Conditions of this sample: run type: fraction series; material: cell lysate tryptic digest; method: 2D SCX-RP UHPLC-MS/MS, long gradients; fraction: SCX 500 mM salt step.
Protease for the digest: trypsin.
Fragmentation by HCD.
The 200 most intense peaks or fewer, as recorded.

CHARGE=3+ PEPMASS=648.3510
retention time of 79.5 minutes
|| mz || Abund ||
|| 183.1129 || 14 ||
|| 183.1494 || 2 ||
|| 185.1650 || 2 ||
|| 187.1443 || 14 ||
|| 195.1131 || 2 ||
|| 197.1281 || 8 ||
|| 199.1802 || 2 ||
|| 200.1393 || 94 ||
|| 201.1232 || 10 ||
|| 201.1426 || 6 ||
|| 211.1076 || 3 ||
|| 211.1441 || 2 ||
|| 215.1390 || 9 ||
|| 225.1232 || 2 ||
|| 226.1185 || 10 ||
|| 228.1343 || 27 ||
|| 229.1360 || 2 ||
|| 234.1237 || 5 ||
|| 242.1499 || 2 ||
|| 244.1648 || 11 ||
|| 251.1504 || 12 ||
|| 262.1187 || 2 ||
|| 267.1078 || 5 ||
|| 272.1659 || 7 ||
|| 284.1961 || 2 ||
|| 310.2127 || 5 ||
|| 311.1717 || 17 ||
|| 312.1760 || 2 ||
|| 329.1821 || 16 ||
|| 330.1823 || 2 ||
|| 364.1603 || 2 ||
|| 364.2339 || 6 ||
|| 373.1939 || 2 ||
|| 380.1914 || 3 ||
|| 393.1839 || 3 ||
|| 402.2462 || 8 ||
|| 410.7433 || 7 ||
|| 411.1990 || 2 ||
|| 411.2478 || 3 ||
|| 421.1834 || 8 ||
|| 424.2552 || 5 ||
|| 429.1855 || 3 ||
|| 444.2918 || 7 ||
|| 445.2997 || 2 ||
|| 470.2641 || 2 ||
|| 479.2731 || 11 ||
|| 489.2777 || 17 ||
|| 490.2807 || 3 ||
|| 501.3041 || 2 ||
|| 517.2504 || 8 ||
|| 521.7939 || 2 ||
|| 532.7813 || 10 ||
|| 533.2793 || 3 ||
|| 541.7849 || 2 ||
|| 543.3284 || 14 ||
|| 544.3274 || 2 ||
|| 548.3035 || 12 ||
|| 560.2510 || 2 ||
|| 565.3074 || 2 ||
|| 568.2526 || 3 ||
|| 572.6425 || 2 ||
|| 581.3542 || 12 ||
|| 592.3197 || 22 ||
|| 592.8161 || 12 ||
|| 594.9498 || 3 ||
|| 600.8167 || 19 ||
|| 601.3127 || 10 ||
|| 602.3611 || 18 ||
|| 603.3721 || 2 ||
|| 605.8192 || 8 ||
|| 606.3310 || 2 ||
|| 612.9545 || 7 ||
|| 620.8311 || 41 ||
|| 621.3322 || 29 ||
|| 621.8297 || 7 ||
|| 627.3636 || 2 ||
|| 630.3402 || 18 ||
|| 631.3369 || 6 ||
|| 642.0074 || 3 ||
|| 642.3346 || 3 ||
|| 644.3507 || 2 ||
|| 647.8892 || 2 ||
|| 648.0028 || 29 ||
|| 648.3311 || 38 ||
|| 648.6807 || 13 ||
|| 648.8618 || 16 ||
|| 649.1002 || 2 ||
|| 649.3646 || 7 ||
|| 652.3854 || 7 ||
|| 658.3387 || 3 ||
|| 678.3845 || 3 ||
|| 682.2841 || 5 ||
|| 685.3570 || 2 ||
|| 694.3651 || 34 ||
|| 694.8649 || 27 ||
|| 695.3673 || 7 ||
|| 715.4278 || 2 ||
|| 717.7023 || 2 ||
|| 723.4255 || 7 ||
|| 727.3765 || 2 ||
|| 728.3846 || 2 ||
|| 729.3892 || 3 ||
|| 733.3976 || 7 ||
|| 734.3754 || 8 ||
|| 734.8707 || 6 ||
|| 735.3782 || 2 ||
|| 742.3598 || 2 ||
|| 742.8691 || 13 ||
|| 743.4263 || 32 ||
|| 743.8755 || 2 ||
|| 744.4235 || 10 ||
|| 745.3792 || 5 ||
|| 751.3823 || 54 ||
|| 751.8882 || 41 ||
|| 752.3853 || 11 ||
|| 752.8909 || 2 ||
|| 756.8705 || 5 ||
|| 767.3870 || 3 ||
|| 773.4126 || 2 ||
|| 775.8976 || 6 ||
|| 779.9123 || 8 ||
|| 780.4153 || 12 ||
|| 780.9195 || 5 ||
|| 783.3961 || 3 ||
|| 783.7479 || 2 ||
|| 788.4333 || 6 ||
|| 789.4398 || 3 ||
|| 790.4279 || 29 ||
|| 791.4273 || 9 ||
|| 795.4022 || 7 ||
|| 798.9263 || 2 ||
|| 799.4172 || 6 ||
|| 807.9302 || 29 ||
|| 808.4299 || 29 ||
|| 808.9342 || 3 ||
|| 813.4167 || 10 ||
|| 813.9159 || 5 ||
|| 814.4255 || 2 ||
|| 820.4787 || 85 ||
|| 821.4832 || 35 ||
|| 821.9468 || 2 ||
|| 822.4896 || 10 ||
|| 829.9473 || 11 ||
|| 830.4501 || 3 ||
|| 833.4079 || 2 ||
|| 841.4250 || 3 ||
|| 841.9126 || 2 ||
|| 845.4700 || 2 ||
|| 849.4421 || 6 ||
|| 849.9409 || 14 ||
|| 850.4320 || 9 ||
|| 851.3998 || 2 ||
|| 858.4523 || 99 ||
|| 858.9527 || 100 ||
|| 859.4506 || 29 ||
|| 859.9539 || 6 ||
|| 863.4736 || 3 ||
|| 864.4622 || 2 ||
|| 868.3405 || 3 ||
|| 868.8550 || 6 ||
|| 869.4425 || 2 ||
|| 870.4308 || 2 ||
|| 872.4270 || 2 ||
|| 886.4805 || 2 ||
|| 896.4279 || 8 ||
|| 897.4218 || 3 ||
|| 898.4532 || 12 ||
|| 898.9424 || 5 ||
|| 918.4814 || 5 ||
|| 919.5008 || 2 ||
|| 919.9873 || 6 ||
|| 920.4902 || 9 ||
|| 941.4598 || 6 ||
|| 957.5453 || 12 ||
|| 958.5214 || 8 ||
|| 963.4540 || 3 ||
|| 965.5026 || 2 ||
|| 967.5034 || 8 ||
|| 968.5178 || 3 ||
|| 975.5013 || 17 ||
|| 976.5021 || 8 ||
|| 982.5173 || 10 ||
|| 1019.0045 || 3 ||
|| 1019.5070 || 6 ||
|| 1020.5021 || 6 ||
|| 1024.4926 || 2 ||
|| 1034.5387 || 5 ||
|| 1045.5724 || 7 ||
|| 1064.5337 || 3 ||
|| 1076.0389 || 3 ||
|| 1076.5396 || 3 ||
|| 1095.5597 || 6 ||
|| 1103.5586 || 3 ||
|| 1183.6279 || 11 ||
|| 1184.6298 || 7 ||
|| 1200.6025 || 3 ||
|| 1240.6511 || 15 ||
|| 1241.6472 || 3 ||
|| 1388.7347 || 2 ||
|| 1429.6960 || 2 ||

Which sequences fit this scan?
NITLNFGPQ(deam)HPAAHGVLR
Chance of being right: 0.99

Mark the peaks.
187.1443 is int(IT-CO); 197.1281 is int(IT-H2O); 200.1393 is a2; 201.1426 is a2 isotope; 211.1076 is b2-NH3; 215.1390 is int(IT); 228.1343 is b2; 229.1360 is b2 isotope; 234.1237 is int(NF-CO); 262.1187 is int(NF); 267.1078 is int(Q(deam)H); 311.1717 is b3-H2O; 312.1760 is b3-H2O isotope; 329.1821 is b3; 330.1823 is b3 isotope; 364.1603 is int(PQ(deam)H); 410.7433 is y8^2; 411.2478 is y8^2 isotope; 421.1834 is int(GPQ(deam)H); 424.2552 is b4-H2O; 444.2918 is y4; 445.2997 is y4 isotope; 479.2731 is y9^2; 533.2793 is int(PAAHGV); 581.3542 is y5; 592.3197 is y11^2; 592.8161 is y11^2 isotope; 620.8311 is y12^2; 621.3322 is y12^2 isotope; 621.8297 is y12^2 2nd isotope; 652.3854 is y6; 694.3651 is y13^2; 694.8649 is y13^2 isotope; 695.3673 is y13^2 2nd isotope; 723.4255 is y7; 742.8691 is y14-NH3^2; 751.3823 is y14^2; 751.8882 is y14^2 isotope; 752.3853 is y14^2 2nd isotope; 752.8909 is y14^2 3rd isotope; 799.4172 is y15-NH3^2; 807.9302 is y15^2; 808.4299 is y15^2 isotope; 808.9342 is y15^2 2nd isotope; 820.4787 is y8; 821.4832 is y8 isotope; 822.4896 is y8 2nd isotope; 849.4421 is y16-H2O^2; 849.9409 is y16-NH3^2; 858.4523 is y16^2; 858.9527 is y16^2 isotope; 859.4506 is y16^2 2nd isotope; 859.9539 is y16^2 3rd isotope; 957.5453 is y9; 1183.6279 is y11; 1184.6298 is y11 isotope; 1240.6511 is y12; 1241.6472 is y12 isotope

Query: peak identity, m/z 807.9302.
m/z 807.9302 corresponds to y15^2, i.e. the last 15 residues (LNFGPQHPAAHGVLR), charge 2+.

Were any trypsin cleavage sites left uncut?
Count: 0.

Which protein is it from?
NADH dehydrogenase [ubiquinone] iron-sulfur protein 2, mitochondrial (NDUFS2, O75306), residues 79 to 96.

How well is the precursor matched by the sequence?
From the calculated m/z, 648.3464, an error of +7.1 ppm follows.